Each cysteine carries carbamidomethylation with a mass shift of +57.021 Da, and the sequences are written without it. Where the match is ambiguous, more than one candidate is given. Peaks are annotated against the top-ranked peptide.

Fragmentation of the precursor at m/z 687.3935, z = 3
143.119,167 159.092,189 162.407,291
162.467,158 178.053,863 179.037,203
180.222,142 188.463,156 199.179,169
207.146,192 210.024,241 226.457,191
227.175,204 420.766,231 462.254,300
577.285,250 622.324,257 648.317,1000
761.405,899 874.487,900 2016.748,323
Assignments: 462.254 [y4], 577.285 [y5 +D], 648.317 [y6 +A], 761.405 [y7 +L], 874.487 [y8 +I], 199.179 [internal II-CO], 227.175 [internal II]
Putative peptide: AIKLFLGSNEIILADESVK
Match confidence: strong
Monoisotopic mass: 2059.1565 Da | Explained intensity: 51% | Cleavages seen: 5 of 18 | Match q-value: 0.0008 | Residues the ladder does not order: A1-I11, E16-K19

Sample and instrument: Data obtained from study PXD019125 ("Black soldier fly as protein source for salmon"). Sample origin: Salmo salar. The study tested how diets with graded levels of black soldier fly larvae meal or paste, replacing part of the protein of a fishmeal and plant protein control diet, affect gut health, immune response and the skin mucus proteome of pre-smolt Atlantic salmon. Seven diets (two controls, three larvae meal levels, two larvae paste levels) were fed to triplicate tanks for seven weeks, and skin mucus from three fish per diet was analysed by label-free proteomics. Experimental condition: material: skin mucus; time: 7 weeks of feeding. Digestion: trypsin. These are HCD spectra acquired on Q Exactive.